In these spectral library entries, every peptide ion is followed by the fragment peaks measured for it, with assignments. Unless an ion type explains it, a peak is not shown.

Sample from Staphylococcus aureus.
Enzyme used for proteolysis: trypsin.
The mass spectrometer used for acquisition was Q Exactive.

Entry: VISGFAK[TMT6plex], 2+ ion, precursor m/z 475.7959
851.517,2 [y6] / 738.434,97 [y5] / 720.423,5 [y5-H2O] / 651.402,27 [y4] / 594.380,19 [y3] / 447.312,67 [y2]
376.275,44 [y1] / 363.166,2 [SGFA internal] / 359.249,1 [y1-NH3] / 339.202,1 [b4-H2O] / 300.191,2 [b3] / 292.129,10 [SGF internal]
274.119,1 [SGF-H2O internal] / 258.145,1 [ISG internal] / 240.134,2 [ISG-H2O internal] / 230.170,23 [cleaved tag] / 219.113,2 [FA internal] / 213.159,22 [b2]
205.097,2 [GF internal] / 201.123,5 [IS internal] / 191.118,3 [FA-CO internal] / 185.165,100 [a2] / 177.102,5 [GF-CO internal] / 173.128,3 [IS-CO internal]
145.061,3 [SG internal] / 120.081,41 [immonium F] / 117.066,1 [SG-CO internal]
Posterior probability: 99%

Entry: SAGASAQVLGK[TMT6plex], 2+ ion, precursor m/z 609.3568
931.577,14 [y7] / 914.554,2 [y7-NH3] / 844.545,17 [y6] / 773.508,20 [y5] / 756.482,13 [y5-NH3] / 654.321,2 [b8-H2O]
645.450,51 [y4] / 573.263,3 [b7] / 555.252,4 [b7-H2O] / 546.381,100 [y3] / 445.204,5 [b6] / 433.297,88 [y2]
427.194,8 [b6-H2O] / 386.204,4 [SAQV internal] / 376.276,24 [y1] / 374.167,4 [b5] / 358.172,3 [ASAQ internal] / 356.156,15 [b5-H2O]
299.171,3 [AQV internal] / 287.135,21 [b4] / 269.124,13 [b4-H2O] / 259.140,7 [a4] / 230.170,42 [cleaved tag] / 228.134,3 [QV internal]
216.098,40 [b3] / 200.139,3 [QV-CO internal] / 200.103,11 [AQ internal] / 198.087,9 [b3-H2O] / 159.077,20 [b2] / 101.071,9 [immonium Q]
Posterior probability: 99%

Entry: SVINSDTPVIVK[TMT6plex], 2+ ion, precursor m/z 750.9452
1201.699,5 [y9] / 1087.656,7 [y8] / 1000.624,7 [y7] / 885.597,15 [y6] / 784.549,100 [y5] / 687.496,13 [y4]
588.428,55 [y3] / 501.268,4 [b5] / 475.344,73 [y2] / 430.193,6 [INSD internal] / 418.157,10 [NSDT internal] / 414.234,3 [b4]
409.281,2 [PVIV internal] / 376.276,81 [y1] / 317.109,8 [NSD internal] / 315.166,6 [INS internal] / 310.212,12 [PVI internal] / 304.114,9 [SDT internal]
300.192,11 [b3] / 299.098,4 [NSD-H2O internal] / 297.155,3 [INS-H2O internal] / 286.103,5 [SDT-H2O internal] / 282.181,5 [b3-H2O] / 230.170,41 [cleaved tag]
228.134,25 [IN internal] / 217.082,8 [DT internal] / 213.160,3 [VI internal] / 202.082,20 [NS internal] / 200.139,5 [IN-CO internal] / 199.108,3 [TP internal]
197.129,19 [PV internal] / 187.108,48 [b2] / 185.165,3 [VI-CO internal] / 184.072,3 [NS-H2O internal] / 174.087,3 [NS-CO internal] / 169.134,12 [PV-CO internal]
159.113,45 [a2]
Posterior probability: 99%